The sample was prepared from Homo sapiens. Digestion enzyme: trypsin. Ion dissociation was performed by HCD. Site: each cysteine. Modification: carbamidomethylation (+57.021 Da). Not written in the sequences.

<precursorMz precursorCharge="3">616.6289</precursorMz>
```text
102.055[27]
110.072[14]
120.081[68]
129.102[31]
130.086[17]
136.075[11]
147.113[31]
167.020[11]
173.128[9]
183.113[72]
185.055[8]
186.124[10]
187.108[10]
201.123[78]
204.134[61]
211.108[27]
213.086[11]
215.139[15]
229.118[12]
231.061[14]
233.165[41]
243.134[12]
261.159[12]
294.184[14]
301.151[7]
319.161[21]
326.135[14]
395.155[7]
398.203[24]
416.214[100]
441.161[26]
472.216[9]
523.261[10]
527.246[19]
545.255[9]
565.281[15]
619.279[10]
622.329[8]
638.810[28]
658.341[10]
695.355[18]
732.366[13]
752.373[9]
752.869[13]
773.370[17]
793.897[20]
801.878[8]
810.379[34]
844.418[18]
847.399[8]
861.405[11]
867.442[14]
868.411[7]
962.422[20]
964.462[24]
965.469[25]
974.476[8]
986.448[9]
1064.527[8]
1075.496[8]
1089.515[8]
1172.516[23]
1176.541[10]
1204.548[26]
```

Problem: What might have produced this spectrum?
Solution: EVDDLFREADIEPN(deam)GK
Confidence: 99%
Alternative assignments: n/a

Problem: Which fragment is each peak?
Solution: a1 at 102.055 | F immonium at 120.081 | y1-H2O at 129.102 | y1-NH3 at 130.086 | y1 at 147.113 | y2-H2O at 186.124 | y2-NH3 at 187.108 | a2 at 201.123 | y2 at 204.134 | b2-H2O at 211.108 | int. PN(deam) at 213.086 | int. IE-CO at 215.139 | b2 at 229.118 | int. DD at 231.061 | int. LF-CO at 233.165 | int. IE at 243.134 | int. LF at 261.159 | y3-H2O at 301.151 | y3 at 319.161 | b3-H2O at 326.135 | y4-H2O at 398.203 | y4 at 416.214 | b4-H2O at 441.161 | int. READ at 472.216 | y5-H2O at 527.246 | y5 at 545.255 | y10^2 at 565.281 | y11^2 at 638.810 | y6 at 658.341 | y12^2 at 695.355 | y13^2 at 752.869 | y7 at 773.370 | y14^2 at 810.379 | b8-H2O at 986.448 | b9 at 1075.496 | b10-H2O at 1172.516

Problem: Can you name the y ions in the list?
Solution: y1, y2, y3, y4, y5, y6, y7, y10, y11, y12, y13 and y14.

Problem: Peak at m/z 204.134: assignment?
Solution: m/z 204.134 corresponds to y2, i.e. the last 2 residues (GK), charge 1+.

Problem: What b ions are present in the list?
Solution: b2 and b9.

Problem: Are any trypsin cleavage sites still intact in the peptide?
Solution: Count: 1. Location: after R7.